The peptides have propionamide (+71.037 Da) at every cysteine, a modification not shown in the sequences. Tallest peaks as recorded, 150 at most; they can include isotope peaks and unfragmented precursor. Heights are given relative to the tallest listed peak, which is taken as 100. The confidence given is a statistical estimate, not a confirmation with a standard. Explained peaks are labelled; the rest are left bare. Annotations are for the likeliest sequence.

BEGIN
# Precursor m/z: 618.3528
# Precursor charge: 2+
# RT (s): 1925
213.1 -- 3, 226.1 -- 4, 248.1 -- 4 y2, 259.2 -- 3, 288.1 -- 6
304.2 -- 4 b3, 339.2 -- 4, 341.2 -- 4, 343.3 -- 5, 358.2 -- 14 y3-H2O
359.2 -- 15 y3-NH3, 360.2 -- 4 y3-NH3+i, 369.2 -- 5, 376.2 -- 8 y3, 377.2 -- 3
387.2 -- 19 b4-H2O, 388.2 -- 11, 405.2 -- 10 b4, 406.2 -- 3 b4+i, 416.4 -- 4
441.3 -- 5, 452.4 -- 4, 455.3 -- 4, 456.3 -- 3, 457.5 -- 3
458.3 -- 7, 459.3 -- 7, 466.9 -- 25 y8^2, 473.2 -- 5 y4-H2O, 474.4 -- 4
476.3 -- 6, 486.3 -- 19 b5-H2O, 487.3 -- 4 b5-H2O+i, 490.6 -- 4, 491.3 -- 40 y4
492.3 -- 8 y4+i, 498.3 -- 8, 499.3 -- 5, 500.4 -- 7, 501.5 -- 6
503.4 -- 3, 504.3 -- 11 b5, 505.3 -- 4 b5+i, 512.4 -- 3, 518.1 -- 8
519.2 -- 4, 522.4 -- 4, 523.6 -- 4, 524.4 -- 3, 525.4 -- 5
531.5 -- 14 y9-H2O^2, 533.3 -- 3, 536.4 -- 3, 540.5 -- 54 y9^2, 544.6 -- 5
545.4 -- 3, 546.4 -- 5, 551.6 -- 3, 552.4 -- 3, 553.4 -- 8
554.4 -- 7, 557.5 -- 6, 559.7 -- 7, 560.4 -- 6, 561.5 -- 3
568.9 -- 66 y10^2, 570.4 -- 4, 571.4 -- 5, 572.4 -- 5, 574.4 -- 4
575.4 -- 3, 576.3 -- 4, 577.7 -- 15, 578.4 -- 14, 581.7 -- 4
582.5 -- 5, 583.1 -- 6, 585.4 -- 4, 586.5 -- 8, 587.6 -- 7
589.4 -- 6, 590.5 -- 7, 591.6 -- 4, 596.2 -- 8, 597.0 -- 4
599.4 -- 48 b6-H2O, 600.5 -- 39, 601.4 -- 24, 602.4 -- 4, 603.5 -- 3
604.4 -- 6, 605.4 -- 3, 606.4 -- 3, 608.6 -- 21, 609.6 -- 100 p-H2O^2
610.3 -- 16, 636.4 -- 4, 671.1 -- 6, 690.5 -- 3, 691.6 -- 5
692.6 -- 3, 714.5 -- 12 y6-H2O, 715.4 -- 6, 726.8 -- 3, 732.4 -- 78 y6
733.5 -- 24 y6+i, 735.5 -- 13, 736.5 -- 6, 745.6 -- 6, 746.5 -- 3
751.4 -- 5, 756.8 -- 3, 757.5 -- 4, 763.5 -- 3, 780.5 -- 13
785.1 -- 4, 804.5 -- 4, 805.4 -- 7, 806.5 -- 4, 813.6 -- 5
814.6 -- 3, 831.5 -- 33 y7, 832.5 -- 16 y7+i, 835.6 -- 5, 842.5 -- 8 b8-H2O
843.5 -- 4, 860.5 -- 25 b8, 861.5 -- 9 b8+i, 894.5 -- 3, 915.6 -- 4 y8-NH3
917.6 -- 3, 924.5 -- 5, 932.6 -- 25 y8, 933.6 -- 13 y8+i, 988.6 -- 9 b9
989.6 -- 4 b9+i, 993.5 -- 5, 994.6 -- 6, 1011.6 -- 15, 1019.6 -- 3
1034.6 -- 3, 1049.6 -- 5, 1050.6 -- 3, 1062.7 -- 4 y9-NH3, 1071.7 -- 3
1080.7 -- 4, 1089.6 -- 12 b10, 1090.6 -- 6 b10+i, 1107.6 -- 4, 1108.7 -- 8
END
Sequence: VGFTVLKDQTK (99%)
Molecular formula: C56H94N14O17
Theoretical neutral mass: 1234.6921 Da
Precursor mass error: -0.9 ppm
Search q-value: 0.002
Observed mass: 1234.691 Da
Residues the ladder does not order: L6-K7

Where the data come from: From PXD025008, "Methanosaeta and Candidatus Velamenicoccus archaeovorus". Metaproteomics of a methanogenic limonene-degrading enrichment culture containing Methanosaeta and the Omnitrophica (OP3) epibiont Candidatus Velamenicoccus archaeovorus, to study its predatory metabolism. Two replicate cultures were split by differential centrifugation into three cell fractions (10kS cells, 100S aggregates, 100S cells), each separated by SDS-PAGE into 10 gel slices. Recorded for this sample: run type: fraction series; organism: Methanosaeta and Candidatus Velamenicoccus archaeovorus (enrichment culture); material: cells; medium: methanogenic medium with limonene as carbon source; extract: 10 000 S pellet (10kS cells); fraction: gel slice 10. The protein sample was treated with trypsin for digestion. Instrument: LTQ Orbitrap Velos (fragmentation by CID). Fragment tolerance: 0.5 m/z.